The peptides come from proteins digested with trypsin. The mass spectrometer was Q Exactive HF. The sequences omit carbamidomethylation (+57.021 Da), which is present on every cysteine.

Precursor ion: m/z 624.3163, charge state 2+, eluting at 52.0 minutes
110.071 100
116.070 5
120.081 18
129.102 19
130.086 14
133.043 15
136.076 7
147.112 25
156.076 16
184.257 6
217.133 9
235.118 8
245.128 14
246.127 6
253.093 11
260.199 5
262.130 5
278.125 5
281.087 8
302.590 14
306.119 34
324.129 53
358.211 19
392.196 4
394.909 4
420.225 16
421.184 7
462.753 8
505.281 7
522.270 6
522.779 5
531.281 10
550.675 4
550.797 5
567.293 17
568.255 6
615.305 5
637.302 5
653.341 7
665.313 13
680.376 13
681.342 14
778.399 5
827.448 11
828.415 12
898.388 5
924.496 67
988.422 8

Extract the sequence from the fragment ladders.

Precursor record: m/z 624.3163 | charge 2+ | neutral mass 1246.618 Da.

Start at 19.018 (water plus a proton) and follow the y series from the C-terminus:
y1 147.112: +128.094 = K
y2 260.199: +113.087 = L/I
y3 420.225: +160.026 = C(+57.02)
y4 567.293: +147.068 = F
y5 680.376: +113.083 = L/I
y6 827.448: +147.072 = F
y7 924.496: +97.048 = P
Mass difference, last y ion to MH+: 323.13 = a mass that would fit H + W

b fragments, read from the N-terminus, starting with one proton (1.007):
b? 324.129: +323.122 = a mass that would fit H + W
b? 421.184: +97.055 = P
b? 568.255: +147.071 = F
b? 681.342: +113.087 = L/I
b? 828.415: +147.073 = F
MH+ less water exceeds the last b ion by 401.20, corresponding to a gap, not read here

Result: <gap 323.122>PFLFCLK, incomplete where a mass is shown. L stands for leucine or isoleucine, which have the same mass.

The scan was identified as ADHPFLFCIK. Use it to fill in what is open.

The gap of 323.122 is ADH, calculated 323.123.
The whole peptide comes to 1246.617 Da, against 1246.618 measured.

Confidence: high, 99%
What each peak is: 110.071 is Imm-H; 924.496 is y7; 324.129 is b3; 306.119 is b3-H2O; 147.112 is y1; 129.102 is y1-H2O; 358.211 is internal PFL; 120.081 is Imm-F; 567.293 is y4; 420.225 is y3; 133.043 is Imm-C(cam); 130.086 is y1-NH3; 245.128 is internal PF; 681.342 is b6; 665.313 is internal PFLFC; 680.376 is y5; 828.415 is b7; 827.448 is y6; 253.093 is internal DH; 531.281 is y8++; 217.133 is internal PF-CO; 462.753 is y7++; 988.422 is b8; 235.118 is internal HP; 421.184 is b4; 505.281 is internal PFLF; 653.341 is a6; 568.255 is b5; 522.779 is y8-NH3++; 260.199 is y2; 615.305 is precursor-H2O++; 778.399 is internal PFLFCI